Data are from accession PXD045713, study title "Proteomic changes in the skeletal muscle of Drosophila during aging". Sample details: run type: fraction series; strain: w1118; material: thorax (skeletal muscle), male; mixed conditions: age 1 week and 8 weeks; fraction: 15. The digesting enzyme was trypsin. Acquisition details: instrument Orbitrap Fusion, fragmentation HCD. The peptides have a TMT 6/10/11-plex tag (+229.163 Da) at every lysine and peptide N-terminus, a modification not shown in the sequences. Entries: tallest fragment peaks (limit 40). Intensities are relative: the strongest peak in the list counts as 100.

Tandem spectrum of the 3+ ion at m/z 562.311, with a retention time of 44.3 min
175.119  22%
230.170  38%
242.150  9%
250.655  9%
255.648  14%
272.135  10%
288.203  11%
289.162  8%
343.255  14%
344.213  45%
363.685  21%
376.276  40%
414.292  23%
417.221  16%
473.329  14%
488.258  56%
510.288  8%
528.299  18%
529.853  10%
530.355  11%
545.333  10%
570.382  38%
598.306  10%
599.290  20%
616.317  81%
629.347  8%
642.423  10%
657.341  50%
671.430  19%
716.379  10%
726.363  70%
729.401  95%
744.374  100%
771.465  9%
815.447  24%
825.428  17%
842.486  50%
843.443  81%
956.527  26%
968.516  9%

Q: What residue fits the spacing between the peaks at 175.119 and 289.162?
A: The spacing comes out at 114.043. That corresponds to asparagine (N), residue mass 114.043.

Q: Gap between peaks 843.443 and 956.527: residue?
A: That is a gap of 113.084, so it matches leucine or isoleucine (L/I) (residue mass 113.084).

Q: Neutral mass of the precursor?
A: 1683.911 Da, calculated as (m/z − 1.00728) × 3.

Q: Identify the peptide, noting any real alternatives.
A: NPSESVILQAQNR - 99%

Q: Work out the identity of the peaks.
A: 175.119 (y1), 230.170 (intact tag), 242.150 (LQ internal), 272.135 (y2-NH3), 289.162 (y2), 344.213 (b1), 417.221 (y3), 488.258 (y4), 510.288 (b3-H2O), 528.299 (b3), 599.290 (y5-NH3), 616.317 (y5), 629.347 (a4), 657.341 (b4), 716.379 (a5), 726.363 (b5-H2O), 729.401 (y6), 744.374 (b5), 815.447 (a6), 825.428 (b6-H2O), 842.486 (y7), 843.443 (b6), 956.527 (b7)

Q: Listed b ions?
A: b1, b3, b4, b5, b6 and b7.

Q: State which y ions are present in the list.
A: y1, y2, y3, y4, y5, y6 and y7.

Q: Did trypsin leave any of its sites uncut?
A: Missed cleavages: none.

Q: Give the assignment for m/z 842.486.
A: m/z 842.486 represents y7, namely the last 7 residues (ILQAQNR), charge 1+.